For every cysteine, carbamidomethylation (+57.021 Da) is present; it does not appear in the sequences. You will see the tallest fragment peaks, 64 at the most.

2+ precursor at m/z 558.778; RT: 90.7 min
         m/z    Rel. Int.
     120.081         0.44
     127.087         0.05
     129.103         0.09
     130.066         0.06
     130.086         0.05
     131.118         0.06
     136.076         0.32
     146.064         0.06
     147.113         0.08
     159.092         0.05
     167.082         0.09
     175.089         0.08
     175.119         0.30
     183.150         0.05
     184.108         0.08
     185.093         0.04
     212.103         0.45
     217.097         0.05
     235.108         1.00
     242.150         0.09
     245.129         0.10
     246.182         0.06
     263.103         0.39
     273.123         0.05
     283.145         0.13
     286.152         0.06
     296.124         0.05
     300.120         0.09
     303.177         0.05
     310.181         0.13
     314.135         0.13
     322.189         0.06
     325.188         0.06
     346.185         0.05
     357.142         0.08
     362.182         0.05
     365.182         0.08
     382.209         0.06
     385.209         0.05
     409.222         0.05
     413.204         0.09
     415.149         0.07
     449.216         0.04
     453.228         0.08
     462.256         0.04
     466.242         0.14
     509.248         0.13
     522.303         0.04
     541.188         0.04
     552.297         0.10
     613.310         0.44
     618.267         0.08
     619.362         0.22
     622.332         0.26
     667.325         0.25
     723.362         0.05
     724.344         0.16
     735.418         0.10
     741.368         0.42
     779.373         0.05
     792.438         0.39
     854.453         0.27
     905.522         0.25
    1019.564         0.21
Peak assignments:
175.119 y1
303.177 y2
466.242 y3
613.310 y4
741.368 y5
854.453 y6
263.103 b2
286.152 y2-NH3
449.216 y3-NH3
724.344 y5-NH3
235.108 a2
242.150 internal LQ
120.081 F immonium
136.076 Y immonium
Likeliest peptide: DFLQFYQR
Estimated confidence: 99%
Competing matches: none
Modifications: none; Formula: C53H73N13O14; Monoisotopic mass: 1115.5400 Da; Backbone bonds with an ion: 6 of 7; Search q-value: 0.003; Precursor neutral mass: 1115.541 Da; Peptide ends: one end was not made by the enzyme

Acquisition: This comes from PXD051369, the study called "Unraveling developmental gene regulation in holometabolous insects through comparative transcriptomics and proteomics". The sample was obtained from Bombyx mori. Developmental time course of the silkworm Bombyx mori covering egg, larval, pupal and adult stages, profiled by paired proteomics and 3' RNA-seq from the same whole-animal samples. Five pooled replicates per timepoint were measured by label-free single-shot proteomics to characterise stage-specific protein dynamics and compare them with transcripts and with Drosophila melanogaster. The sample: material: whole animal; time: pupa, day 3 post-pupation; stage: pupa. Protease used: trypsin. The mass spectrometer used was Orbitrap Exploris 480, with HCD as the fragmentation method.